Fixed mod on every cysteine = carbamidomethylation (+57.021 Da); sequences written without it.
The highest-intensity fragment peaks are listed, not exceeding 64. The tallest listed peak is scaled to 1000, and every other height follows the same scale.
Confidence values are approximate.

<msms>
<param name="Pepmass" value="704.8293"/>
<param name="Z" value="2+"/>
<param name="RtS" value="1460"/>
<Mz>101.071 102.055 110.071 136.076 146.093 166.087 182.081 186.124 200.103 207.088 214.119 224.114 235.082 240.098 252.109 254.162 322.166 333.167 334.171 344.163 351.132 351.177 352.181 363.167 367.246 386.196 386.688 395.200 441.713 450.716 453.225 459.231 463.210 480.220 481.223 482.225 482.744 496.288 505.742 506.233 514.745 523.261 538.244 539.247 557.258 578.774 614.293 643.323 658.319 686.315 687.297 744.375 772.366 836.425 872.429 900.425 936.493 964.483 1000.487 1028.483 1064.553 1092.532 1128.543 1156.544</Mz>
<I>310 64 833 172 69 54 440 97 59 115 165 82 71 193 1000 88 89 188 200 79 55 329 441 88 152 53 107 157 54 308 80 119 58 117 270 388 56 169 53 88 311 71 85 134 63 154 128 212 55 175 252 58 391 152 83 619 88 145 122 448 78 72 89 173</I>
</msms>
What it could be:
#1 RPLEM[+15.9949]EQQQAY	almost certain
Mods: oxidation on M5 | Monoisotopic mass: 1407.6453 Da | Precursor error: -0.9 ppm | Explained intensity: 45% | Bonds covered: 9 of 10 | Protein match: Heterogeneous nuclear ribonucleoprotein U-like protein 1 (HNRNPUL1, Q9BUJ2) | Protein positions: 127-137 | Organism: Homo sapiens | Precursor neutral mass: 1407.644 Da
Annotation: 182.081 is y1, 254.162 is b2, 367.246 is b3, 496.288 is b4, 643.323 is b5, 322.166 is b5(2+), 772.366 is b6, 386.688 is b6(2+), 900.425 is b7, 450.716 is b7(2+), 1028.483 is b8, 514.745 is b8(2+), 1156.544 is b9, 578.774 is b9(2+), 614.293 is b10(2+), 363.167 is y3-H2O, 836.425 is b7-CH4SO, 441.713 is b7-H2O(2+), 964.483 is b8-CH4SO, 505.742 is b8-H2O(2+), 506.233 is b8-NH3(2+), 744.375 is a6, 872.429 is a7, 1000.487 is a8, 1128.543 is a9, 101.071 is Imm-Q, 102.055 is Imm-E, 136.076 is Imm-Y

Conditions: The sample under study is from Homo sapiens. Conditions of this sample: strain: HEK293; material: immunoprecipitated FLAG-DVL3 gel band from cells; genotype: FLAG-DVL3 overexpression; extract: in-gel trypsin/chymotrypsin digest, unenriched; method: nanoLC-MS/MS DDA HCD, 65 min gradient. The proteins were cleaved with trypsin. Fragmentation was done with HCD.